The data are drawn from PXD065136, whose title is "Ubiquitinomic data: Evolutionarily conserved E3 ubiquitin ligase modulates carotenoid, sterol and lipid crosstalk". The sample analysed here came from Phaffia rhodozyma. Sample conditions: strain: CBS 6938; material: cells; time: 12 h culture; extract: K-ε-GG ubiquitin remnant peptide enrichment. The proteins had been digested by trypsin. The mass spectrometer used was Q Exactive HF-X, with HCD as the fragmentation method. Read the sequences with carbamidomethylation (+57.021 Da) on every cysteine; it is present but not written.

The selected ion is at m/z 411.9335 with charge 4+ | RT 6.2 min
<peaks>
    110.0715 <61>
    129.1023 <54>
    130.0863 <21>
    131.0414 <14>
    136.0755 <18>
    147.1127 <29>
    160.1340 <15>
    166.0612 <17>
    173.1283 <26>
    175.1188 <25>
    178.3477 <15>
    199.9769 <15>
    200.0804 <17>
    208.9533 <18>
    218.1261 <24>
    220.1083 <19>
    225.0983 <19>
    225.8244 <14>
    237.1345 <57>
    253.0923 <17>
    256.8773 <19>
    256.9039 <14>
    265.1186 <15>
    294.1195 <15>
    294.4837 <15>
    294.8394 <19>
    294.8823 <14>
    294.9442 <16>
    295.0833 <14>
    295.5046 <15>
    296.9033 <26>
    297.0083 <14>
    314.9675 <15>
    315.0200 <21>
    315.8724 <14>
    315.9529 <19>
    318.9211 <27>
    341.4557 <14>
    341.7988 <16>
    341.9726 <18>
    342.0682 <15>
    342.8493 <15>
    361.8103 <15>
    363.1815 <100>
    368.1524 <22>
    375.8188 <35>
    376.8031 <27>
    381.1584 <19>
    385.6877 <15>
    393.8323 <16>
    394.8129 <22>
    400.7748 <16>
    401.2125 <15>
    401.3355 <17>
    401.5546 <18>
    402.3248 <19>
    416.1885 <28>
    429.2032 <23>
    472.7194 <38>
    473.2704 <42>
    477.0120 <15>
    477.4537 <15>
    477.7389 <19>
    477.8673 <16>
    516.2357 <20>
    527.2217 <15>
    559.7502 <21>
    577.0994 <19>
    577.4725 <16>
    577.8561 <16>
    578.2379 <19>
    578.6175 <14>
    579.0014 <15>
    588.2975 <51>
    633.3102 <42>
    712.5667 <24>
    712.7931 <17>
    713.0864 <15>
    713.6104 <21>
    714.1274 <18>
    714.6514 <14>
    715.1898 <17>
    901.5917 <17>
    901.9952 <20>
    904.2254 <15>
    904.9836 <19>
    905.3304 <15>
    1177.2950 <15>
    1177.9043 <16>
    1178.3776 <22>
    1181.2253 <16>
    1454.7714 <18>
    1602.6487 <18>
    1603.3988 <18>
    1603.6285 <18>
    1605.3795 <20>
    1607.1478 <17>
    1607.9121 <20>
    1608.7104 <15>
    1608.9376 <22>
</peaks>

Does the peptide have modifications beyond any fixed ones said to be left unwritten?
Negative.

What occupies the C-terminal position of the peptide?
R, that is, arginine.

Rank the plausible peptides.
HSSSQSSSSHGHYTR (firm, 99%)

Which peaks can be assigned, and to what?
immonium H (110.07), immonium Y (136.08), y1 (175.12), b2 (225.10), b3-H2O (294.12), y6 2+ (385.69), y11 3+ (416.19), y7 2+ (429.20), y8 2+ (472.72), y9 2+ (516.24), b5 (527.22), y10 2+ (559.75), y5 (633.31)

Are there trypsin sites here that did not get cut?
There are none.

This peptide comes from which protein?
Uncharacterized protein (A0A0F7SWL6), residues 176 to 190.

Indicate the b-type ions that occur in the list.
b2 and b5.